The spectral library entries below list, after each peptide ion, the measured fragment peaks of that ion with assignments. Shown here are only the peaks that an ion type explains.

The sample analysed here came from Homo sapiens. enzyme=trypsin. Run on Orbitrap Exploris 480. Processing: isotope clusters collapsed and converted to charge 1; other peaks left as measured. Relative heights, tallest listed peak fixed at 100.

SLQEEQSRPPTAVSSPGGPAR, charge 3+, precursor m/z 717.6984
[173.128,31] "a2"
[175.119,8] "y1"
[201.124,12] "b2"
[277.655,8] "y6^2+"
[329.183,6] "b3"
[457.251,5] "y5"
[554.303,18] "y6"
[641.338,6] "y7"
[728.371,25] "y8"
[958.469,17] "b8"
[967.474,9] "y19-17^2+"
[1193.635,23] "y13"
[1693.864,60] "y17"
[1822.905,100] "y18"
[1932.951,24] "y19-18"
[1950.969,58] "y19"
How sure: secure, 99%

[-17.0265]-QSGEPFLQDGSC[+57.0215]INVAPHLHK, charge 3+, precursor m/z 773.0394
[110.071,1] "imm. H"
[120.081,3] "imm. F"
[129.102,2] "y1-18"
[147.113,2] "y1"
[181.061,2] "b2-18"
[187.071,20] "int(GE)"
[217.133,15] "int(PF-28)"
[245.128,6] "int(PF)"
[274.102,2] "int(SGE)"
[284.124,2] "int(GEP)"
[284.171,4] "y2"
[358.213,4] "int(PFL)"
[385.135,6] "b4"
[397.258,2] "y3"
[482.187,3] "b5"
[486.271,3] "int(PFLQ)"
[534.314,1] "y4"
[611.242,1] "b6-18"
[629.253,6] "b6"
[631.368,23] "y5"
[702.405,18] "y6"
[742.345,1] "b7"
[779.383,3] "y14-18^2+"
[801.477,3] "y7"
[915.517,12] "y8"
[1028.600,3] "y9"
[1188.628,5] "y10"
[1275.656,3] "y11"
[1332.683,10] "y12"
[1447.708,18] "y13"
[1558.743,16] "y14-17"
[1575.768,16] "y14"
[1688.852,29] "y15"
[1835.921,11] "y16"
[1914.954,5] "y17-18"
[1932.973,100] "y17"
How sure: secure, 99%

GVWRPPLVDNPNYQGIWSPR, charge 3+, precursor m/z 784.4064
[129.102,29] "a2"
[136.075,91] "imm. Y"
[159.091,100] "imm. W"
[175.119,27] "y1"
[272.173,23] "y2"
[359.205,28] "y3"
[545.293,59] "y4"
[609.301,31] "y10^2+"
[664.841,19] "b12-17^2+"
[673.362,28] "b12^2+"
[715.389,72] "y6"
[806.458,44] "b7"
[843.448,47] "y7"
[1006.511,40] "y8"
[1020.572,30] "b9"
[1134.610,88] "b10"
[1217.592,20] "y10"
How sure: secure, 99%